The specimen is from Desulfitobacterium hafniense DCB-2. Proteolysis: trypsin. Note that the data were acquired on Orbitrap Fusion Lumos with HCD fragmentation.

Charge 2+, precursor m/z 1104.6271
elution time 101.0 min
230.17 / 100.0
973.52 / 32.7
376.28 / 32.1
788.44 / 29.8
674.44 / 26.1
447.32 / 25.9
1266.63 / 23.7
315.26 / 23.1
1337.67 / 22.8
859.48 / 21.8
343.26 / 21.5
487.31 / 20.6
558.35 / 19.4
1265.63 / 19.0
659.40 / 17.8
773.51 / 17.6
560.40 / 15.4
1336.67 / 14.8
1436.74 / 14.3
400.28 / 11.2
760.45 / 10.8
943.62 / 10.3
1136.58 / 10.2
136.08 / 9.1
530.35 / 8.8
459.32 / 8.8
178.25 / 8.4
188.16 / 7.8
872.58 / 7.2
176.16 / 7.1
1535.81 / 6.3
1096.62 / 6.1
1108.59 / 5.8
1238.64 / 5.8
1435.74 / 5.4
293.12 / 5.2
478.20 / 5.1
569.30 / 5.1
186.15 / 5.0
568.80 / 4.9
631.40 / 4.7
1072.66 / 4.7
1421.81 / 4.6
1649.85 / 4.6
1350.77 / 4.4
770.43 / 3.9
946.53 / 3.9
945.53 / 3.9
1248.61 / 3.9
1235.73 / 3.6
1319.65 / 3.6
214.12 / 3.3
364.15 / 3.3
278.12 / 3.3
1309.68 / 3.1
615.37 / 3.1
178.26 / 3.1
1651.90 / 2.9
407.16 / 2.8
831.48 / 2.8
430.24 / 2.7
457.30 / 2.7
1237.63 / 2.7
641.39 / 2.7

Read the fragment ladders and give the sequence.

Precursor record: m/z 1104.6271 | charge 2+ | neutral mass 2207.240 Da.

Reading the y ions from the C-terminus, with water plus a proton (19.018) as the start:
y1 376.28: +357.26 = K(+229.16)
y2 447.32: +71.04 = A
y3 560.40: +113.08 = L/I
y4 674.44: +114.04 = N
y5 773.51: +99.07 = V
y6 872.58: +99.07 = V
y7 943.62: +71.04 = A
y8 1072.66: +129.04 = E
y9 1235.73: +163.07 = Y
Gap between the last y ion and the whole peptide (MH+): 972.52 = a gap that this step does not resolve

b ladder as read from the N-terminus, with a proton (1.007) as the base:
b1 343.26: +342.25 = L/I with the terminal +229.16
b2 400.28: +57.02 = G
b3 487.31: +87.03 = S
b4 558.35: +71.04 = A
b5 659.40: +101.05 = T
b6 788.44: +129.04 = E
b7 859.48: +71.04 = A
b8 973.52: +114.04 = N
b9 1136.58: +163.06 = Y
b10 1265.63: +129.05 = E
b11 1336.67: +71.04 = A
b12 1435.74: +99.07 = V

The peptide matched here is (tmt)-IGSATEANYEAVVNLAK(tmt); its mass is calculated as 2207.220 Da. The ladders do not distinguish L from I.

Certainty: 99%
Labelled peaks: 136.08 immonium Y, 214.12 int. VN, 230.17 intact tag, 278.12 int. NY, 293.12 int. YE, 315.26 a(1), 343.26 b(1), 364.15 int. YEA, 376.28 y(1), 400.28 b(2), 407.16 int. NYE, 447.32 y(2), 459.32 a(3), 478.20 int. EANY, 487.31 b(3), 530.35 a(4), 558.35 b(4), 560.40 y(3), 631.40 a(5), 641.39 b(5)-H2O, 659.40 b(5), 674.44 y(4), 760.45 a(6), 770.43 b(6)-H2O, 773.51 y(5), 788.44 b(6), 831.48 a(7), 859.48 b(7), 872.58 y(6), 943.62 y(7), 945.53 a(8), 946.53 a(8) iso1, 973.52 b(8), 1072.66 y(8), 1108.59 a(9), 1136.58 b(9), 1235.73 y(9), 1237.63 a(10), 1248.61 b(10)-NH3, 1265.63 b(10), 1266.63 b(10) iso1, 1319.65 b(11)-NH3, 1336.67 b(11), 1337.67 b(11) iso1, 1435.74 b(12)